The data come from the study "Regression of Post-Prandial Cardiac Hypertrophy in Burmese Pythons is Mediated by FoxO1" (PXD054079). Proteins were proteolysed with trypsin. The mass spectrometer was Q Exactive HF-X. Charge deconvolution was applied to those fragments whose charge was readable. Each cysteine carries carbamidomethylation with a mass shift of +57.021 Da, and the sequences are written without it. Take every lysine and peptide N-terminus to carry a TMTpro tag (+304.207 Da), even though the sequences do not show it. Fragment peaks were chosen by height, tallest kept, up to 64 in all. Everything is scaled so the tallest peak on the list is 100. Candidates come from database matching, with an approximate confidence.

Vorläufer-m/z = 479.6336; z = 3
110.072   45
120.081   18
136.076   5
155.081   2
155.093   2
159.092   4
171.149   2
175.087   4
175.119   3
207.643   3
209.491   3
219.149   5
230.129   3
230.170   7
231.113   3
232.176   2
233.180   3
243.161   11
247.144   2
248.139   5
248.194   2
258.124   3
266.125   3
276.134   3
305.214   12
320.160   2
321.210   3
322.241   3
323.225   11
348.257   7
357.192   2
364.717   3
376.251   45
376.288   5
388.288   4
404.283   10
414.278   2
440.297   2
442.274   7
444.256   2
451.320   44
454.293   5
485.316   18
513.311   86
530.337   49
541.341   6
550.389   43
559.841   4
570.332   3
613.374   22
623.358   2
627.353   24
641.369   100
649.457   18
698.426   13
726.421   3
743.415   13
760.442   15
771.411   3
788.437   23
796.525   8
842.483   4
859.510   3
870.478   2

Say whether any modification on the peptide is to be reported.
Nope.

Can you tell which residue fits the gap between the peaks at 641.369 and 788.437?
gap=147.068; residue=phenylalanine (F); residue mass=147.068

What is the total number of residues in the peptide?
Length: 7 residues.

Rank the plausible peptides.
  AHQFVVK [99%]

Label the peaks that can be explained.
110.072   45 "immonium H"
120.081   18 "immonium F"
136.076   5 "unassigned"
155.081   2 "unassigned"
155.093   2 "unassigned"
159.092   4 "unassigned"
171.149   2 "unassigned"
175.087   4 "unassigned"
175.119   3 "unassigned"
207.643   3 "unassigned"
209.491   3 "unassigned"
219.149   5 "internal FV-CO"
230.129   3 "unassigned"
230.170   7 "unassigned"
231.113   3 "unassigned"
232.176   2 "unassigned"
233.180   3 "unassigned"
243.161   11 "unassigned"
247.144   2 "internal FV"
248.139   5 "internal QF-CO"
248.194   2 "unassigned"
258.124   3 "unassigned"
266.125   3 "internal HQ"
276.134   3 "internal QF"
305.214   12 "intact tag"
320.160   2 "unassigned"
321.210   3 "unassigned"
322.241   3 "unassigned"
323.225   11 "unassigned"
348.257   7 "a_1"
357.192   2 "unassigned"
364.717   3 "unassigned"
376.251   45 "b_1"
376.288   5 "unassigned"
388.288   4 "unassigned"
404.283   10 "unassigned"
414.278   2 "unassigned"
440.297   2 "unassigned"
442.274   7 "unassigned"
444.256   2 "b_5²⁺"
451.320   44 "y_1"
454.293   5 "unassigned"
485.316   18 "a_2"
513.311   86 "b_2"
530.337   49 "unassigned"
541.341   6 "unassigned"
550.389   43 "y_2"
559.841   4 "unassigned"
570.332   3 "unassigned"
613.374   22 "a_3"
623.358   2 "b_3-H2O"
627.353   24 "unassigned"
641.369   100 "b_3"
649.457   18 "y_3"
698.426   13 "unassigned"
726.421   3 "unassigned"
743.415   13 "unassigned"
760.442   15 "a_4"
771.411   3 "b_4-NH3"
788.437   23 "b_4"
796.525   8 "y_4"
842.483   4 "unassigned"
859.510   3 "unassigned"
870.478   2 "b_5-NH3"

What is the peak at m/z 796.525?
m/z 796.525 is due to y_4, that is, the last 4 residues (FVVK), charge 1+.

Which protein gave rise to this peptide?
Serine/threonine-protein kinase MRCK alpha (CDC42BPA, A0A9F2QZI7), residues 829 to 835.